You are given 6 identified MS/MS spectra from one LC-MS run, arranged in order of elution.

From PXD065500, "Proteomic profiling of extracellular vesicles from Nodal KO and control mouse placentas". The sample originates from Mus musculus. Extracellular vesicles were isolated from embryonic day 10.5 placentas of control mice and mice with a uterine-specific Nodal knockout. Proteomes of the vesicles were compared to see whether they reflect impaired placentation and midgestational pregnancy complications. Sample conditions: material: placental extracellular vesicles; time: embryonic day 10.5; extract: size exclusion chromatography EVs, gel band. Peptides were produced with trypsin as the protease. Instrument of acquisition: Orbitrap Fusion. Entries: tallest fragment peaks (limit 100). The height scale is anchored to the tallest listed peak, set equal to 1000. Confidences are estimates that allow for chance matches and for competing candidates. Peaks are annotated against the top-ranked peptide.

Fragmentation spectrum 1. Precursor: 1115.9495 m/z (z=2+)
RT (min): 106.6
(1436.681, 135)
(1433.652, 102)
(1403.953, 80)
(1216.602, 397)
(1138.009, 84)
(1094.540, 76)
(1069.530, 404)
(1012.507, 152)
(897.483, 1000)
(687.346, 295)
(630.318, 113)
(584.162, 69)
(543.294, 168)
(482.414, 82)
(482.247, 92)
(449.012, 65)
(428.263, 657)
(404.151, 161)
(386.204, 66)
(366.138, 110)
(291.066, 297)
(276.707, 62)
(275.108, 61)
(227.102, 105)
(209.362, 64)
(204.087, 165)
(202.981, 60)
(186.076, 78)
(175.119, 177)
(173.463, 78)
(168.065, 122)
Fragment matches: 175.119 -> y(1) | 428.263 -> y(4) | 543.294 -> y(5) | 630.318 -> y(6) | 687.346 -> y(7) | 897.483 -> y(9) | 1012.507 -> y(10) | 1069.530 -> y(11) | 1216.602 -> y(12) | 1436.681 -> y(14) | 291.066 -> b(2) | 404.151 -> b(3) | 275.108 -> int. LC[+58.0055]
Peptide call: C[+58.0055]ELC[+58.0055]DDGYFGDPLGSN[+0.9840]GPVR
Confidence: 0.90

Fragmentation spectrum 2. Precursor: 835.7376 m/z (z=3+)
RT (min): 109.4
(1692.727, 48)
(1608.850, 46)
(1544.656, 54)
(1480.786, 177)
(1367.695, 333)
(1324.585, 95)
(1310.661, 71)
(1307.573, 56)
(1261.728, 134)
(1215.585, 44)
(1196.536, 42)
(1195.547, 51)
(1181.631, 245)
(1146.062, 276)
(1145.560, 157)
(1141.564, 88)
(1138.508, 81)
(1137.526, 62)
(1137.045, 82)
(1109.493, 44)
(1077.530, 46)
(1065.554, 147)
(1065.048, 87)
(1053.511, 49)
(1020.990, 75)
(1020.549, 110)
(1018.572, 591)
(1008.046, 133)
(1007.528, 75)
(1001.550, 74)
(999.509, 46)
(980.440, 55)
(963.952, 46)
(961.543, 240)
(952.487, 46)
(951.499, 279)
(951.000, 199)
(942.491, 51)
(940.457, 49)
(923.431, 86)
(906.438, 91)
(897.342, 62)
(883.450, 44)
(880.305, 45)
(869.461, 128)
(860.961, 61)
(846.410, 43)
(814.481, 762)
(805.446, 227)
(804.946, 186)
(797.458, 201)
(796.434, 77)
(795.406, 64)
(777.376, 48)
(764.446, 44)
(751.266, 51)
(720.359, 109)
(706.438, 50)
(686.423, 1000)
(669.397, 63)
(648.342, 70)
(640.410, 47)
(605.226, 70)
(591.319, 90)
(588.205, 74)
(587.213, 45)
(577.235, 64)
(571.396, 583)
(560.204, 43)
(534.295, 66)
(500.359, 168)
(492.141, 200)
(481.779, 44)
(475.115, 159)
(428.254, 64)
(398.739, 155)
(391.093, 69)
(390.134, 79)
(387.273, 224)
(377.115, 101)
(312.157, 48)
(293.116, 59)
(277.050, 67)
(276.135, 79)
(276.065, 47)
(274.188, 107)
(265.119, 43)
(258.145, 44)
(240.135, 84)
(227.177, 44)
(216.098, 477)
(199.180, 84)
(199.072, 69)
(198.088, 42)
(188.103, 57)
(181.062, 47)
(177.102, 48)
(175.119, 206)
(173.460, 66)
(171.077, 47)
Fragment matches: 175.119 -> y(1) | 274.188 -> y(2) | 387.273 -> y(3) | 500.359 -> y(4) | 571.396 -> y(5) | 686.423 -> y(6) | 814.481 -> y(7) | 961.543 -> y(8) | 1018.572 -> y(9) | 1181.631 -> y(10) | 591.319 -> y(10)++ | 1310.661 -> y(11) | 1367.695 -> y(12) | 1480.786 -> y(13) | 1608.850 -> y(14) | 804.946 -> y(14)++ | 869.461 -> y(15)++ | 951.000 -> y(16)++ | 1007.528 -> y(17)++ | 1065.048 -> y(18)++ | 1145.560 -> y(19)++ | 216.098 -> b(2) | 377.115 -> b(3) | 492.141 -> b(4) | 605.226 -> b(5) | 897.342 -> b(7) | 1138.508 -> b(9) | 1195.547 -> b(10) | 1324.585 -> b(11) | 1544.656 -> b(13) | 669.397 -> y(6)-NH3 | 797.458 -> y(7)-NH3 | 1001.550 -> y(9)-NH3 | 796.434 -> y(14)-NH3++ | 860.961 -> y(15)-NH3++ | 942.491 -> y(16)-NH3++ | 1137.045 -> y(19)-NH3++ | 198.088 -> b(2)-H2O | 199.072 -> b(2)-NH3 | 475.115 -> b(4)-NH3 | 587.213 -> b(5)-H2O | 588.205 -> b(5)-NH3 | 751.266 -> b(6)-NH3 | 880.305 -> b(7)-NH3 | 1307.573 -> b(11)-NH3 | 188.103 -> a(2) | 577.235 -> a(5) | 199.180 -> int. IL-CO | 227.177 -> int. IL | 240.135 -> int. EK-H2O | 258.145 -> int. EK | 265.119 -> int. YE-CO | 276.065 -> int. NC[+58.0055] | 276.135 -> int. FQ | 277.050 -> int. C[+58.0055]D | 293.116 -> int. YE | 390.134 -> int. C[+58.0055]DL | 391.093 -> int. NC[+58.0055]D | 428.254 -> int. EKLG | 534.295 -> int. LYEK | 805.446 -> y(14)++ isotope | 951.499 -> y(16)++ isotope | 1008.046 -> y(17)++ isotope | 1065.554 -> y(18)++ isotope | 1146.062 -> y(19)++ isotope | 1196.536 -> b(10) isotope
Peptide call: TNC[+58.0055]DLYEKLGEYGFQN[+0.9840]AILVR
Confidence: 0.90

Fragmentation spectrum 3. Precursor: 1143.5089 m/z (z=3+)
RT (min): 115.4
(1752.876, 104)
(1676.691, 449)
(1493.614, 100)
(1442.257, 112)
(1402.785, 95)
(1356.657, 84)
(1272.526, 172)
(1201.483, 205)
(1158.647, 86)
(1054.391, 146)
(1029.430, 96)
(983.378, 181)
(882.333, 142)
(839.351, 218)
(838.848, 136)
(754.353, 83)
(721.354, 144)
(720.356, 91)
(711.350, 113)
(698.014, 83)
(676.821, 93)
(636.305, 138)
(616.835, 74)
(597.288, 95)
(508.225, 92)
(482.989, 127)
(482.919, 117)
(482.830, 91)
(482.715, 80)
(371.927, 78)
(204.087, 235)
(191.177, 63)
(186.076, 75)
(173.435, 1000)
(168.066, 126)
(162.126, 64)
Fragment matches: 508.225 -> y(4) | 882.333 -> y(8) | 983.378 -> y(9) | 1201.483 -> y(11) | 1272.526 -> y(12) | 1676.691 -> y(16) | 838.848 -> y(16)++ | 1029.430 -> y(19)++ | 636.305 -> b(12)++ | 754.353 -> b(7)-NH3 | 720.356 -> b(14)-H2O++ | 839.351 -> y(16)++ isotope
Peptide call: QSFTGHISDINAVSFFPSGYAFATGSDDATC[+58.0055]R picked at isotope +1
Confidence: 0.85
Other contenders: another sequence or form [0.15]

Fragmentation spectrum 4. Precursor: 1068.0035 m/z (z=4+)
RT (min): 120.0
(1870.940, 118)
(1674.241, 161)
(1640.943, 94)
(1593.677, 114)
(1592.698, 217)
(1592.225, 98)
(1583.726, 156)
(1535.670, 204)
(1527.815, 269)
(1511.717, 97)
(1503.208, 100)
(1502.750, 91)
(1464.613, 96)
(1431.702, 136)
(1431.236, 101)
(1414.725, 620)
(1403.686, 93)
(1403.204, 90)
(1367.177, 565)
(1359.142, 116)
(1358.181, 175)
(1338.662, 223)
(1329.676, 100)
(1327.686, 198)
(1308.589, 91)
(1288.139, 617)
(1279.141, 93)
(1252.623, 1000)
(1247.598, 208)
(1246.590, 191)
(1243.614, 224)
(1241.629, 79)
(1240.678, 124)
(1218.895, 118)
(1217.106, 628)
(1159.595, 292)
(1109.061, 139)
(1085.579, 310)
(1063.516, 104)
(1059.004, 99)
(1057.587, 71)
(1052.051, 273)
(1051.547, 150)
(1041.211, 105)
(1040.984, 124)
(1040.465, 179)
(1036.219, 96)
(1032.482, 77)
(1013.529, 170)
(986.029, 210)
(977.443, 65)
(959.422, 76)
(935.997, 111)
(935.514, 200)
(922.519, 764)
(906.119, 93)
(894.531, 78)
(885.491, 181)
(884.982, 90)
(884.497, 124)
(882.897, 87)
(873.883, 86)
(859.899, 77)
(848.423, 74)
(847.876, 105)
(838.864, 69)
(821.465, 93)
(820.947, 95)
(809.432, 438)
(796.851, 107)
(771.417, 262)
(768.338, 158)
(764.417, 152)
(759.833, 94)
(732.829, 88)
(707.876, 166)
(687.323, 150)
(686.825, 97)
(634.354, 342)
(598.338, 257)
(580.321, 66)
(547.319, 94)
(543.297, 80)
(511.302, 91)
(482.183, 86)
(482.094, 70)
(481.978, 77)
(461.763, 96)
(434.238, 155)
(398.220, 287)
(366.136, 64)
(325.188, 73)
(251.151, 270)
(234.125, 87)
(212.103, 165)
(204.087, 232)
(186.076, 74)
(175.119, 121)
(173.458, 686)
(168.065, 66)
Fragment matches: 175.119 -> y(1) | 434.238 -> y(4) | 547.319 -> y(5) | 634.354 -> y(6) | 771.417 -> y(7) | 884.497 -> y(8) | 1013.529 -> y(9) | 1240.678 -> y(11) | 1327.686 -> y(12) | 1414.725 -> y(13) | 707.876 -> y(13)++ | 1527.815 -> y(14) | 764.417 -> y(14)++ | 820.947 -> y(15)++ | 884.982 -> y(16)++ | 935.514 -> y(17)++ | 986.029 -> y(18)++ | 1051.547 -> y(19)++ | 1109.061 -> y(20)++ | 1159.595 -> y(21)++ | 1217.106 -> y(22)++ | 1252.623 -> y(23)++ | 1288.139 -> y(24)++ | 1338.662 -> y(25)++ | 1367.177 -> y(26)++ | 1511.717 -> y(29)++ | 1592.225 -> y(30)++ | 251.151 -> b(2) | 398.220 -> b(3) | 511.302 -> b(4) | 598.338 -> b(5) | 809.432 -> b(7) | 922.519 -> b(8) | 461.763 -> b(8)++ | 1085.579 -> b(9) | 543.297 -> b(9)++ | 1246.590 -> b(10) | 1464.613 -> b(12) | 732.829 -> b(12)++ | 1535.670 -> b(13) | 768.338 -> b(13)++ | 1592.698 -> b(14) | 796.851 -> b(14)++ | 882.897 -> b(16)++ | 1243.614 -> y(23)-H2O++ | 1279.141 -> y(24)-H2O++ | 1329.676 -> y(25)-H2O++ | 1358.181 -> y(26)-H2O++ | 1503.208 -> y(29)-NH3++ | 1583.726 -> y(30)-NH3++ | 580.321 -> b(5)-H2O | 759.833 -> b(13)-NH3++ | 838.864 -> b(15)-NH3++ | 873.883 -> b(16)-H2O++ | 894.531 -> a(8) | 1057.587 -> a(9) | 1063.516 -> prec-NH3++++ | 212.103 -> int. PN | 325.188 -> int. PNI | 885.491 -> y(16)++ isotope | 1052.051 -> y(19)++ isotope | 1247.598 -> b(10) isotope | 1593.677 -> b(14) isotope
Peptide call: IHFISPNIYC[+58.0055]C[+58.0055]GAGTAADTDMTTQLISSNLELHSLTTGR picked at isotope +1
Confidence: 0.90

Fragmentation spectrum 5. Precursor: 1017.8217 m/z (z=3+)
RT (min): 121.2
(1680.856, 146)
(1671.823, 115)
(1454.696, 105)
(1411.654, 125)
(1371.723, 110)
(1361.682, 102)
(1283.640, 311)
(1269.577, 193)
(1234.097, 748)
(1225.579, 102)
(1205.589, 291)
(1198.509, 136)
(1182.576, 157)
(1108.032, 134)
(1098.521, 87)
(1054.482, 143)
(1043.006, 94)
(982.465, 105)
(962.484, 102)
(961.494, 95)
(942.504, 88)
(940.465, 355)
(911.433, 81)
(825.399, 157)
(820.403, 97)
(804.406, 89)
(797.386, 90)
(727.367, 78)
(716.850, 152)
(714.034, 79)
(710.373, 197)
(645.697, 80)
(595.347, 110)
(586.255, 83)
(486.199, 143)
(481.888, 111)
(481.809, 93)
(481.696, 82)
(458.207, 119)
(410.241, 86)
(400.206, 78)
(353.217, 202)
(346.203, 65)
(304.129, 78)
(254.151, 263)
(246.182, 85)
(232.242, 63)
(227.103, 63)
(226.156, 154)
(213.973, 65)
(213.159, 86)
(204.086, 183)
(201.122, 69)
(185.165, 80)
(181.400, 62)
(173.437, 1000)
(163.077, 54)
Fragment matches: 246.182 -> y(2) | 595.347 -> y(5) | 710.373 -> y(6) | 825.399 -> y(7) | 1054.482 -> y(9) | 1182.576 -> y(10) | 1043.006 -> y(18)++ | 1205.589 -> y(21)++ | 1234.097 -> y(22)++ | 1283.640 -> y(23)++ | 1361.682 -> y(25)++ | 940.465 -> y(26)+++ | 486.199 -> b(5) | 1098.521 -> y(19)-H2O++ | 1225.579 -> y(22)-NH3++ | 820.403 -> b(9)-H2O | 458.207 -> a(5) | 254.151 -> int. PGV | 353.217 -> int. PGVV | 410.241 -> int. PGVVG
Peptide call: C[+58.0055]APGVVGPVEADIDFDIIKNDN[+0.9840]DTFTVK
Confidence: 0.85
Other contenders: another sequence or form [0.15]

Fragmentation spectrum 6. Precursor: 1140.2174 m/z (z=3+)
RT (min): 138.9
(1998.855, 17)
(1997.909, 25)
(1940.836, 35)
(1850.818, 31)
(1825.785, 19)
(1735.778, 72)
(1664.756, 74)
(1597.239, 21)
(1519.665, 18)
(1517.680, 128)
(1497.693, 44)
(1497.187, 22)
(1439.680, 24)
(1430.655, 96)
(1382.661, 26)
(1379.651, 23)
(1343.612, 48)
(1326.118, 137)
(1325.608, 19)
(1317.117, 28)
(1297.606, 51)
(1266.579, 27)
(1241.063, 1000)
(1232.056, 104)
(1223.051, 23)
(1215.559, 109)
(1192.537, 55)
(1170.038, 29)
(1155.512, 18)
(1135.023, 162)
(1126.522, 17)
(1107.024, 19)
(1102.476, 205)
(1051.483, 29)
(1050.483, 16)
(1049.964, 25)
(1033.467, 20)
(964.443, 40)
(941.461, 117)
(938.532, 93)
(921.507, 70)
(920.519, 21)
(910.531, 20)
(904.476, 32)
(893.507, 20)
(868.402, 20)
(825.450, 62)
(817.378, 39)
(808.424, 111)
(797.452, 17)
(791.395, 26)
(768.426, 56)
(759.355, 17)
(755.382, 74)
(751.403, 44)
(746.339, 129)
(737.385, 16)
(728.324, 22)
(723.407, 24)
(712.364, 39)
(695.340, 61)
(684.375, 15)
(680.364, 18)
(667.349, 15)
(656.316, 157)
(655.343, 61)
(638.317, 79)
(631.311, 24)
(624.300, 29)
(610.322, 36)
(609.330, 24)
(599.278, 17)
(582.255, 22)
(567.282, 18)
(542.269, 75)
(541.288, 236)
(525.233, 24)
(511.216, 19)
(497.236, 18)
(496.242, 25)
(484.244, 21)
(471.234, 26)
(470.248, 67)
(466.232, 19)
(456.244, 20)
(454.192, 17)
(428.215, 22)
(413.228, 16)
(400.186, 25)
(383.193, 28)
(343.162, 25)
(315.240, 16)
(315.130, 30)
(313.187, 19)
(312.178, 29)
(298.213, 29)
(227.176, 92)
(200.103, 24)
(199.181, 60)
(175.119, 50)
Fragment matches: 175.119 -> y(1) | 312.178 -> y(2) | 413.228 -> y(3) | 470.248 -> y(4) | 656.316 -> y(6) | 755.382 -> y(7) | 941.461 -> y(8) | 471.234 -> y(8)++ | 1102.476 -> y(9) | 1215.559 -> y(10) | 1343.612 -> y(11) | 1430.655 -> y(12) | 1517.680 -> y(13) | 1664.756 -> y(14) | 1735.778 -> y(15) | 868.402 -> y(15)++ | 1850.818 -> y(16) | 1049.964 -> y(18)++ | 1135.023 -> y(20)++ | 1192.537 -> y(21)++ | 1241.063 -> y(22)++ | 1297.606 -> y(23)++ | 1326.118 -> y(24)++ | 1382.661 -> y(25)++ | 1439.680 -> y(26)++ | 1497.187 -> y(27)++ | 227.176 -> b(2) | 298.213 -> b(3) | 655.343 -> b(6) | 768.426 -> b(7) | 825.450 -> b(8) | 938.532 -> b(9) | 599.278 -> y(10)-H2O++ | 1325.608 -> y(11)-H2O | 1232.056 -> y(22)-H2O++ | 1317.117 -> y(24)-H2O++ | 638.317 -> b(6)-NH3 | 751.403 -> b(7)-NH3 | 808.424 -> b(8)-NH3 | 920.519 -> b(9)-H2O | 921.507 -> b(9)-NH3 | 199.181 -> a(2) | 797.452 -> a(8) | 910.531 -> a(9) | 200.103 -> int. AQ | 313.187 -> int. LAQ | 315.130 -> int. AQD | 343.162 -> int. DNL | 383.193 -> int. GLPN[+0.9840] | 400.186 -> int. DNLG | 428.215 -> int. LAQD | 484.244 -> int. PN[+0.9840]GLT | 631.311 -> int. PN[+0.9840]GLTF | 1050.483 -> y(18)++ isotope | 1497.693 -> y(27)++ isotope
Peptide call: ILAQDNLGLPN[+0.9840]GLTFDAFSSQLC[+58.0055]WVDAGTHR
Confidence: 0.90